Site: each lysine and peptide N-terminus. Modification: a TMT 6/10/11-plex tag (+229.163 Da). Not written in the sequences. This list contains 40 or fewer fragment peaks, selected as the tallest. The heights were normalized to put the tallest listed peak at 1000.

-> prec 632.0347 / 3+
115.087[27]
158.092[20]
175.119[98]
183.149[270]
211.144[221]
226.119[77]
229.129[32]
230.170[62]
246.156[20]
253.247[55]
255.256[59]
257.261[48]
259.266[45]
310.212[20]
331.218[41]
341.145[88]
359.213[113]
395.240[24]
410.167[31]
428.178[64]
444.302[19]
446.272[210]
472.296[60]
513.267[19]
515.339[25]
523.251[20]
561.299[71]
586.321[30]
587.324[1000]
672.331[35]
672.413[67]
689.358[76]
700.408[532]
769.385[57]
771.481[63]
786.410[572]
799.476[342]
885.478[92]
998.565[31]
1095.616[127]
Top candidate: ELDLVPIVPQDSIAR
Probability correct: 0.99
Modified residues: only the fixed ones | Molecular formula: C82[13C]4H145N20[15N]O26 | Calculated monoisotopic mass: 1893.0774 Da | Share of listed intensity explained: 92% | Backbone bonds with an ion: 13 of 14 | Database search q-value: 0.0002 | Source protein: Ferritin (KIW84_021040, A0A9D4YB96) | Taxon: Pisum sativum | Precursor neutral mass: 1893.082 Da | Residues the ladder does not order: S12-I13
Explained peaks: 175.119 y1, 246.156 y2, 446.272 y4, 561.299 y5, 689.358 y6, 786.410 y7, 885.478 y8, 998.565 y9, 1095.616 y10, 359.213 b1, 472.296 b2, 587.324 b3, 700.408 b4, 799.476 b5, 158.092 y1-NH3, 229.129 y2-NH3, 672.331 y6-NH3, 769.385 y7-NH3, 331.218 a1, 444.302 a2, 672.413 a4, 771.481 a5, 183.149 internal PI-CO, 211.144 internal PI, 226.119 internal PQ, 310.212 internal LVP, 341.145 internal PQD, 428.178 internal PQDS, 230.170 whole tag

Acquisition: The origin of the sample is Lathyrus oleraceus subsp. oleraceus. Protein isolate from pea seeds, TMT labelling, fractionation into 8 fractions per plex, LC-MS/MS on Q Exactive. The sample was digested using trypsin. Mass spectrometer: Q Exactive.